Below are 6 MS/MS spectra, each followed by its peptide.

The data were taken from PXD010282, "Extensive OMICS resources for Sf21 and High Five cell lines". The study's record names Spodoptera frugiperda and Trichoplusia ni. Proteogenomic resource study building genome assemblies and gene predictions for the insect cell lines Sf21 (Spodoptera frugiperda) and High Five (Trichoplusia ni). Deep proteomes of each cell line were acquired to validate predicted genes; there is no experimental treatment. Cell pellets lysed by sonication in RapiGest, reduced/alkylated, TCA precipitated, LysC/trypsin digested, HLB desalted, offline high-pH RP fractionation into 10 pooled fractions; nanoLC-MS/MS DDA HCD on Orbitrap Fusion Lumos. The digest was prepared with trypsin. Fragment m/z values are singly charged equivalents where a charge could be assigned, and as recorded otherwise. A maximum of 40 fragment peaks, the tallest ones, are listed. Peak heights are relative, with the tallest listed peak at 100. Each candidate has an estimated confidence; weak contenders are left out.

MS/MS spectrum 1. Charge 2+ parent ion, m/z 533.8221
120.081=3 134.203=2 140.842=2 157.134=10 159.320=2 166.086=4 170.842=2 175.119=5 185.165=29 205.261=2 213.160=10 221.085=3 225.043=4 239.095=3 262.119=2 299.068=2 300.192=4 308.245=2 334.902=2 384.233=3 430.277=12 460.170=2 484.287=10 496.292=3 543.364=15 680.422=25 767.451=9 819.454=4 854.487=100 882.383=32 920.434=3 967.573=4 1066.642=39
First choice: VISSHLAAIR [very strong, 99%]
Bonds covered: 7 of 9
Measured neutral mass: 1065.630 Da
Peaks accounted for: y1 = 175.119 | y4 = 430.277 | y5 = 543.364 | y6 = 680.422 | y7 = 767.451 | y7++ = 384.233 | y8 = 854.487 | y9 = 967.573 | y9++ = 484.287 | b2 = 213.160 | b3 = 300.192 | a2 = 185.165 | prec = 1066.642

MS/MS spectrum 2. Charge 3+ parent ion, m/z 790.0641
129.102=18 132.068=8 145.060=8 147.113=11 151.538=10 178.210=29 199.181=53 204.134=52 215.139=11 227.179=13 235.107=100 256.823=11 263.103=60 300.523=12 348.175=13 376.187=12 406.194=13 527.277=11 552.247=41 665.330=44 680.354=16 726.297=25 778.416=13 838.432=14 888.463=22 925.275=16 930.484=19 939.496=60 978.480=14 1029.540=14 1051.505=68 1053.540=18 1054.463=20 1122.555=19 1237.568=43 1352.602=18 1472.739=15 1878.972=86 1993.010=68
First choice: DFIDPATREPVHTQELLSDGK [strong, 90%]
Bonds covered: 6 of 20
Measured neutral mass: 2367.170 Da
Peaks accounted for: y1 = 147.113 | y2 = 204.134 | y4 = 406.194 | y17++ = 939.496 | y18 = 1993.010 | y19++ = 1053.540 | b2 = 263.103 | b3 = 376.187 | y1-H2O = 129.102 | y17-H2O++ = 930.484 | a2 = 235.107

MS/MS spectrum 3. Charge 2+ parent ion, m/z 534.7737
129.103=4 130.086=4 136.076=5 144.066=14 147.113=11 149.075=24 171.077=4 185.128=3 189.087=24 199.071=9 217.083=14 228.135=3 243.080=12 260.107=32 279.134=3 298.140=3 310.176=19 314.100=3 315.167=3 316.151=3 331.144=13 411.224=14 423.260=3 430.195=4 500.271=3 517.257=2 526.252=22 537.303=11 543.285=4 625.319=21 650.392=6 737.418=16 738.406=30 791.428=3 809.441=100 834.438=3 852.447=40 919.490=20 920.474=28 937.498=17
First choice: MQALVDTYK [very strong, 99%]
Bonds covered: 8 of 8
Measured neutral mass: 1067.533 Da
Peaks accounted for: y1 = 147.113 | y2 = 310.176 | y3 = 411.224 | y4 = 526.252 | y5 = 625.319 | y6 = 738.406 | y7 = 809.441 | y8 = 937.498 | b2 = 260.107 | b3 = 331.144 | y1-H2O = 129.103 | y1-NH3 = 130.086 | y7-H2O = 791.428 | y8-H2O = 919.490 | y8-NH3 = 920.474 | b2-NH3 = 243.080 | int AL = 185.128 | int DT-CO = 189.087 | int DT-H2O = 199.071 | int DT = 217.083 | int VDT-H2O = 298.140 | int VDT = 316.151 | imm. Y = 136.076

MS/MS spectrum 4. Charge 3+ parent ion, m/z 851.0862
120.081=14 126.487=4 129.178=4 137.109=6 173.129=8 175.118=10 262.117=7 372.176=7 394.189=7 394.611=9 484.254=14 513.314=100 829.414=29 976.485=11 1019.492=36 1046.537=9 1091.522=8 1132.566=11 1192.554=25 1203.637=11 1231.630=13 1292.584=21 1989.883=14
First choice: ISFEIRPSDSVQTDFSNDPLQR [strong, 90%]
Bonds covered: 8 of 21
Measured neutral mass: 2550.237 Da
Peaks accounted for: y1 = 175.118 | y4 = 513.314 | y7 = 829.414 | y8 = 976.485 | y9 = 1091.522 | y10 = 1192.554 | b10 = 1132.566 | b11 = 1231.630 | a2 = 173.129 | a11 = 1203.637 | imm. F = 120.081

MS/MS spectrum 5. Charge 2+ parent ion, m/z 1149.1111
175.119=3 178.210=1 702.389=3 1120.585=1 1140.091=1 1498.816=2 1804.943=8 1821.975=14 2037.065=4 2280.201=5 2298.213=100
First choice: FISGAPPELVLLGEGDRELER [strong, 90%]
Bonds covered: 5 of 20
Measured neutral mass: 2296.208 Da
Peaks accounted for: y1 = 175.119 | y5 = 702.389 | y13 = 1498.816 | y16 = 1821.975 | y19 = 2037.065 | y16-NH3 = 1804.943

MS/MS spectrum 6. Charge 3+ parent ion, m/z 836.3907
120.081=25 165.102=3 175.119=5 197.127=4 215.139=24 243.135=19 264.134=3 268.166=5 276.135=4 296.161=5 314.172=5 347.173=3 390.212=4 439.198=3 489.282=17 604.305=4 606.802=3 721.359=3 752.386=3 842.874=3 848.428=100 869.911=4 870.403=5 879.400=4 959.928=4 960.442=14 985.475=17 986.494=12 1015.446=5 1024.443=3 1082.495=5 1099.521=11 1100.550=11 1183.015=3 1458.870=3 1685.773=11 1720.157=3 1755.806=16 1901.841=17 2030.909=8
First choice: ELAFQYAEDNNLNHPFDVNTR [very strong, 99%]
Bonds covered: 13 of 20
Measured neutral mass: 2506.150 Da
Peaks accounted for: y1 = 175.119 | y3 = 390.212 | y4 = 489.282 | y5 = 604.305 | y7 = 848.428 | y8 = 985.475 | y9 = 1099.521 | y10++ = 606.802 | y14++ = 842.874 | y15 = 1755.806 | y16++ = 959.928 | b2 = 243.135 | b3 = 314.172 | y9-NH3 = 1082.495 | y16-NH3 = 1901.841 | y17-NH3++ = 1015.446 | b3-H2O = 296.161 | b15-H2O++ = 869.911 | b15-NH3++ = 870.403 | a2 = 215.139 | int FQ = 276.135 | int AFQ = 347.173 | int FQY = 439.198 | imm. F = 120.081